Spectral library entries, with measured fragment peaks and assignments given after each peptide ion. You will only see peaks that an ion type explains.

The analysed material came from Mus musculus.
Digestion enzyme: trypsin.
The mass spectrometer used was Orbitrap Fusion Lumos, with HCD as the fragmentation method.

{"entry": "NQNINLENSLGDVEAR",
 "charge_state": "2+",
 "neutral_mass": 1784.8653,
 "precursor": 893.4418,
 "mzs": [175.1186, 200.1392, 225.0985, 226.0822, 228.1344, 229.1267, 243.1091, 246.1563, 340.1284, 342.1785, 356.1944, 357.1544, 375.2004, 442.2433, 453.2124, 470.2379, 474.2703, 567.2600, 584.2870, 589.2983, 646.3184, 680.3343, 697.3591, 759.4047, 846.4374, 943.4539, 960.4801, 1071.5094, 1072.4966, 1089.5240, 1202.6072, 1298.6387, 1299.6224, 1316.6494, 1412.7061, 1429.7350, 1526.7527, 1543.7767],
 "intensities": [17, 12, 6, 37, 13, 5, 80, 36, 20, 6, 5, 54, 13, 5, 8, 15, 54, 8, 4, 7, 35, 5, 5, 18, 28, 11, 56, 14, 8, 68, 43, 6, 22, 100, 4, 28, 7, 30],
 "assignment": ["y1", "int NI-CO", "b2-H2O", "b2-NH3", "int NI", "y2-NH3", "b2", "y2", "b3-NH3", "int NIN", "int QNI", "b3", "y3", "a4", "b4-NH3", "b4", "y4", "b5-NH3", "b5", "y5", "y6", "b6-NH3", "b6", "y7", "y8", "y9-NH3", "y9", "y10-H2O", "y10-NH3", "y10", "y11", "y12-H2O", "y12-NH3", "y12", "y13-NH3", "y13", "y14-NH3", "y14"]}
Confidence in the match: almost certain, 99%